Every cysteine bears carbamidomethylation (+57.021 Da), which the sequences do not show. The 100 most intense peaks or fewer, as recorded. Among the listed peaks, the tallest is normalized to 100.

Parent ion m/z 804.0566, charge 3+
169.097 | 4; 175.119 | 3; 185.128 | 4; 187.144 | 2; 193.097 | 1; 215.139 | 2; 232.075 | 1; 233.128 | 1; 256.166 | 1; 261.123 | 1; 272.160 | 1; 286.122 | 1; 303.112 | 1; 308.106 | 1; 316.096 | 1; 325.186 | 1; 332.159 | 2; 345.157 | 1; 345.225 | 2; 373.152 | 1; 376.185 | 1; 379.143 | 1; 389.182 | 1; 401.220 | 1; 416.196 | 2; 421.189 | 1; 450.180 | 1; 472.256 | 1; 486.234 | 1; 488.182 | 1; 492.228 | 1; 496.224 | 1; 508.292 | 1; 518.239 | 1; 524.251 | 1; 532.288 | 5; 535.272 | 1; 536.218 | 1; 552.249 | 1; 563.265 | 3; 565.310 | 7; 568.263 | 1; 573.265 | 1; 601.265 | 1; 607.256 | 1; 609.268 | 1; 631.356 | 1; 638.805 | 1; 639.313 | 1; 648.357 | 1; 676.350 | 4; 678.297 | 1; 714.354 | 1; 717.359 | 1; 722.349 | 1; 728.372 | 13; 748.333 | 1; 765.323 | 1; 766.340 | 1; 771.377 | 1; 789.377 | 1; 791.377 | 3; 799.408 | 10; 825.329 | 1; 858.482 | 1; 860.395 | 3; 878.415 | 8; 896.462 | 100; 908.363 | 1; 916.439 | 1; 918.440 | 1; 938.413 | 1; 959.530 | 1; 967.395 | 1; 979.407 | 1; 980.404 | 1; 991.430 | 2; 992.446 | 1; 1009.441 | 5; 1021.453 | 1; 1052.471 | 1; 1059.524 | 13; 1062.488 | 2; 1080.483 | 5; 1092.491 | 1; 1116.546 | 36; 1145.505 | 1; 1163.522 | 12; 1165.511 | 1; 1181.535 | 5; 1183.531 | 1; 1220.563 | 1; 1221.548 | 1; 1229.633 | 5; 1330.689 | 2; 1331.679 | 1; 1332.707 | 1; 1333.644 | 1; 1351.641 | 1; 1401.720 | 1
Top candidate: LAACFLDSMATLGYPAYGYGIR
P(correct): 0.99
Modifications: only the fixed ones
Bonds covered: 19 of 21
From protein: Alpha-1,4 glucan phosphorylase (NEMVEDRAFT_v1g246875, A7SR65)
Protein's organism: Nematostella vectensis
Observed mass: 2409.148 Da
Order not fixed by the main ion series: L1-A2, G20-I21
Annotation: {"896.462": "y8", "1116.546": "y10", "1059.524": "y9", "728.372": "y6", "1163.522": "b11-H2O", "799.408": "y7", "878.415": "b8", "565.310": "y5", "1009.441": "b9", "1080.483": "b10", "1181.535": "b11", "1229.633": "y11", "169.097": "int(PA)", "185.128": "b2", "676.350": "b6", "563.265": "b5", "860.395": "b8-H2O", "175.119": "y1", "791.377": "b7", "991.430": "b9-H2O", "187.144": "int(TL-CO)", "416.196": "b4", "345.225": "y3", "1330.689": "y12", "215.139": "int(TL)", "332.159": "int(YPA)", "536.218": "int(CFLD)", "508.292": "y4", "272.160": "int(TLG)", "256.166": "b3", "1351.641": "b13", "232.075": "int(AC)", "308.106": "int(CF)", "421.189": "int(CFL)", "535.272": "a5", "379.143": "int(ACF)", "303.112": "int(AAC)", "492.228": "int(ACFL)", "648.357": "a6", "389.182": "int(GYPA)", "609.268": "int(PAYGYG)", "261.123": "int(YP)", "1401.720": "y13", "552.249": "int(PAYGY)", "376.185": "int(FLD)", "450.180": "int(AACF)", "233.128": "int(YP-CO)"}

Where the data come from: Origin (species): Nematostella vectensis. The peptides result from digestion with trypsin. The mass spectrometer was Q Exactive. The peak lists were processed by MaxQuant, which moves fragments of known charge to their 1+ m/z.